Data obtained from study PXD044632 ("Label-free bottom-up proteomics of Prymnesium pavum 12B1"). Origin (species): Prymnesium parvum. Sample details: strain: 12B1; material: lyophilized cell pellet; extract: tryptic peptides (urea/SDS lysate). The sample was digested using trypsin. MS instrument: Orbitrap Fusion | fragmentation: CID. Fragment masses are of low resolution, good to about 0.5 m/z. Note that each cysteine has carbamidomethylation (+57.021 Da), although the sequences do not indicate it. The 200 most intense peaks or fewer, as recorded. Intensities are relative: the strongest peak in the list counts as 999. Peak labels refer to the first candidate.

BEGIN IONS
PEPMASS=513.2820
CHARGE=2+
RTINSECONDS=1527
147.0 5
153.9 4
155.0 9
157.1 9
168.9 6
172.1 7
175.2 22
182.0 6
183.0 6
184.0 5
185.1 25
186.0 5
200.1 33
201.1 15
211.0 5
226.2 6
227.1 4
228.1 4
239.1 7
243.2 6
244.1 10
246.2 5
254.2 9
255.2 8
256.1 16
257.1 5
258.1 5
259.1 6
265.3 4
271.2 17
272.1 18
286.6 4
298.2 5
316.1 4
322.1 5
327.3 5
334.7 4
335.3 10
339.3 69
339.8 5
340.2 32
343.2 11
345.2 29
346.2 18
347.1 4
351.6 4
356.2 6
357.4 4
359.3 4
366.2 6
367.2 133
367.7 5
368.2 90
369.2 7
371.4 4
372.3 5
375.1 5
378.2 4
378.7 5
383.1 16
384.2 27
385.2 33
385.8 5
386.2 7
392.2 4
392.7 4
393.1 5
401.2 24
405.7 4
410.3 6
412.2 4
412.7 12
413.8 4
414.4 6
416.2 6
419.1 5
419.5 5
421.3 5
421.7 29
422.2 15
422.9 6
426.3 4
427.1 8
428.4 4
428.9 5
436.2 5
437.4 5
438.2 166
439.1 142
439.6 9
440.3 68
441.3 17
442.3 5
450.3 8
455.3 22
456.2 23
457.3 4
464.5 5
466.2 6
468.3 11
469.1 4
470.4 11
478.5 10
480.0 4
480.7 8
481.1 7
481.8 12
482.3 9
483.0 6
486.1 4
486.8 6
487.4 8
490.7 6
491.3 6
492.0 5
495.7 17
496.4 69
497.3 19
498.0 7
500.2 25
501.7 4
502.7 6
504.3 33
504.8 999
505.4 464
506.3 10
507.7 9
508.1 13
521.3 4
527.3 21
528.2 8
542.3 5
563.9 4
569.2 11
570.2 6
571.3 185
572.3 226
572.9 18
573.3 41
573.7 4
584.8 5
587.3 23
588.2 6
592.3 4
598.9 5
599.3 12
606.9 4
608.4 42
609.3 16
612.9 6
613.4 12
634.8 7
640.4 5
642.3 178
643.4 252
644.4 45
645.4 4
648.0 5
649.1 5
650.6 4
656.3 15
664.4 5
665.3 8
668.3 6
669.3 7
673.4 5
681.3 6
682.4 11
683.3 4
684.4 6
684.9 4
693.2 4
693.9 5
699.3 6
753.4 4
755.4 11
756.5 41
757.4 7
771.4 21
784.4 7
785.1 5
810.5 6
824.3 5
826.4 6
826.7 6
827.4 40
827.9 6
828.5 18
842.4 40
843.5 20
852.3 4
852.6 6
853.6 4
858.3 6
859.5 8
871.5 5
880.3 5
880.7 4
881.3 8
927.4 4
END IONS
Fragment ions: 345.2 = y3 +PTK, 571.3 = y5 +PE, 642.3 = y6 +A, 200.1 = b2 +QA, 384.2 = b4 +AL, 455.3 = b5 +A, 456.2 = y4-H2O, 367.2 = b4-NH3, 438.2 = b5-NH3, 504.3 = parent-H2O^2, 457.3 = y4-H2O M+1
Proposed sequence: QAALAPEPTK 0.99
PTMs: none
Molecular formula: C45H76N12O15
Explained intensity: 17%
Protein match: Nucleoplasmin-like domain-containing protein (AB1Y20_005902, A0AB34J2Y4)
Position in protein: 31-40
Organism: Prymnesium parvum
Measured neutral mass: 1024.549 Da